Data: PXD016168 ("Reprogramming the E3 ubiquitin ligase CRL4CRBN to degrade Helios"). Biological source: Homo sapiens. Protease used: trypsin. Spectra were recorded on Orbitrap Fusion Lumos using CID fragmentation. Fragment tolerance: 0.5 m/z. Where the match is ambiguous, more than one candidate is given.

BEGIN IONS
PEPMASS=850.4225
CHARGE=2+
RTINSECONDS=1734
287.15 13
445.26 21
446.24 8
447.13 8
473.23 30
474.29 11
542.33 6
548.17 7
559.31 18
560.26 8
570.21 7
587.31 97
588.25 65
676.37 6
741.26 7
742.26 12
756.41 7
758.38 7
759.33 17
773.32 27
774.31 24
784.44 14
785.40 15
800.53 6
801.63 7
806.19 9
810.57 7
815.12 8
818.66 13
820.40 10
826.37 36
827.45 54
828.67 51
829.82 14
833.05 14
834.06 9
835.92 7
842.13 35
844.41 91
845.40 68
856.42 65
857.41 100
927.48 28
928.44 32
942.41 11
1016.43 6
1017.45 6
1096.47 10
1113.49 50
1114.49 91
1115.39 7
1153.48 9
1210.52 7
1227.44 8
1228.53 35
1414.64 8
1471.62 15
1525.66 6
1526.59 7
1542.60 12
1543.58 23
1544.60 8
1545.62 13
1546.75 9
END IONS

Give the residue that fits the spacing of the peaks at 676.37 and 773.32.
The distance between the peaks is 96.95, which fits the residue mass of proline (P), 97.05.

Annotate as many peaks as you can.
ion	m/z
y4	447.13
y5 +T	548.17
y6 +Q	676.37
y7 +P	773.32
y8 +A	844.41
y10 +GD	1016.43
y11 +P	1113.49
y12 +N	1227.44
b1 +[+229.1629]-G	287.15
b2 +W	473.23
b3 +N	587.31
b5 +PG	741.26
b6 +D	856.42
b7 +A	927.48
b13	1525.66
y7-NH3	756.41
y9-NH3	942.41
y11-NH3	1096.47
y12-NH3	1210.52
b3-NH3	570.21
a2	445.26
a3	559.31
b2 13C	474.29
b13 13C	1526.59

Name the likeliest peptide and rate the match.
[+229.1629]-GWNPGDAPQTSQGR
ID confidence: secure, 99%